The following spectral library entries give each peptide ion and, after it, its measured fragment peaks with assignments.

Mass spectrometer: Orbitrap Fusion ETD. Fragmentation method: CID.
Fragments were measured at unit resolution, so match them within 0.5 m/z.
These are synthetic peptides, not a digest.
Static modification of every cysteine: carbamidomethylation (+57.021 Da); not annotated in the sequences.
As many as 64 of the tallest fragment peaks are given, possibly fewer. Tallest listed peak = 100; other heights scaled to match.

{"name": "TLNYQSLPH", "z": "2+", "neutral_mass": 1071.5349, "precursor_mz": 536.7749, "data": [[187.1,29,"a2"],[215.2,25,"b2"],[233.2,7],[235.1,7,"y2-H2O"],[253.1,16,"y2"],[258.1,3],[261.1,7],[328.2,5],[329.2,9,"b3"],[352.2,4],[366.2,12,"y3"],[390.2,6],[404.3,4],[407.3,4],[423.3,4],[429.7,20,"y7++"],[430.3,6],[435.7,9],[453.2,21,"y4"],[454.3,5,"y4 isotope"],[464.2,5,"a4"],[480.2,5],[486.2,5,"y8++"],[487.0,4],[492.3,13,"b4"],[493.3,9],[504.4,7],[505.5,6],[508.5,18],[509.3,10],[512.4,4],[514.5,10],[515.3,4],[518.5,22],[519.4,20],[520.4,6],[521.4,5],[522.4,5],[527.6,56,"p-H2O++"],[528.4,55],[529.2,4],[564.3,4,"y5-NH3"],[581.3,20,"y5"],[582.3,4,"y5 isotope"],[602.4,4,"b5-H2O"],[603.3,5,"b5-NH3"],[620.3,9,"b5"],[645.4,10],[646.4,5],[690.4,4,"b6-NH3"],[707.4,8,"b6"],[744.4,25,"y6"],[745.4,11,"y6 isotope"],[785.4,4],[802.4,6,"b7-H2O"],[803.4,5],[812.4,17],[813.4,7],[820.4,7,"b7"],[841.4,5,"y7-NH3"],[845.4,6],[858.5,100,"y7"],[859.4,36,"y7 isotope"],[860.4,4]]}
Confidence: 99%

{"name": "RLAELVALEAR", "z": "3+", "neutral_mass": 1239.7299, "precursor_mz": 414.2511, "data": [[157.1,7,"y1-H2O"],[175.1,6,"y1"],[185.1,16],[199.2,7],[227.2,6],[244.6,16],[246.2,14,"y2"],[280.3,64,"y5++"],[292.2,8,"b5++"],[318.2,6],[327.9,6],[329.0,5],[329.8,23,"y6++"],[336.0,35],[336.9,6],[341.8,100,"b6++"],[343.0,7],[363.4,9],[368.2,7],[369.2,7],[370.3,6],[371.4,8],[375.2,60,"y3"],[376.1,13,"y3 isotope"],[377.3,94,"b7++"],[377.9,35],[381.8,6],[382.8,6],[386.1,16],[392.0,13],[392.7,7],[395.1,7],[396.1,30],[397.1,12],[398.9,9],[399.8,6],[402.0,7],[405.0,39],[405.8,25],[407.7,8],[408.5,12,"p-H2O+++"],[433.8,42,"b8++"],[434.4,26],[470.4,9],[488.3,69,"y4"],[489.3,16,"y4 isotope"],[498.5,19,"b9++"],[499.2,6],[508.0,22],[513.9,14],[529.0,5],[531.4,5],[533.9,6],[559.3,84,"y5"],[560.4,22,"y5 isotope"],[564.5,17],[583.4,61,"b5"],[584.3,17,"b5 isotope"],[600.5,6],[644.4,23],[682.4,40,"b6"],[683.4,13,"b6 isotope"],[753.5,19,"b7"],[754.5,7]]}
Confidence: 99%

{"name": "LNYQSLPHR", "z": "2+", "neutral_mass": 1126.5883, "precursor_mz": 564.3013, "data": [[175.1,6,"y1"],[225.1,12],[228.2,11,"b2"],[322.3,7],[391.2,7],[409.3,57,"y3"],[410.2,11,"y3 isotope"],[433.3,7],[434.4,8],[451.0,34,"y7++"],[458.2,6],[499.6,7],[500.3,8],[507.0,6],[507.9,14,"y8++"],[513.3,13],[518.3,6],[519.4,12,"b4"],[520.4,13],[521.4,8],[522.3,16,"y4"],[524.5,5],[527.4,5],[528.3,8],[529.3,5],[531.6,5],[532.7,14],[533.5,8],[534.4,7],[536.2,18],[537.1,24],[538.2,12],[540.6,6],[541.6,13],[542.5,15],[544.2,8],[546.1,36],[547.0,31],[548.1,7],[549.1,9],[550.1,5],[552.6,8],[555.1,100,"p-H2O++"],[555.9,72],[558.2,6],[589.4,7,"b5-NH3"],[609.4,32,"y5"],[610.4,6,"y5 isotope"],[684.4,7],[685.3,5],[701.4,7,"b6-H2O"],[702.4,13,"b6-NH3"],[703.5,6,"b6-NH3 isotope"],[719.4,11,"b6"],[737.4,15,"y6"],[738.4,14],[831.5,8],[832.5,6],[875.5,5],[900.5,16,"y7"],[901.5,8,"y7 isotope"],[902.5,20],[903.5,11],[953.5,6,"b8"]]}
Confidence: 99%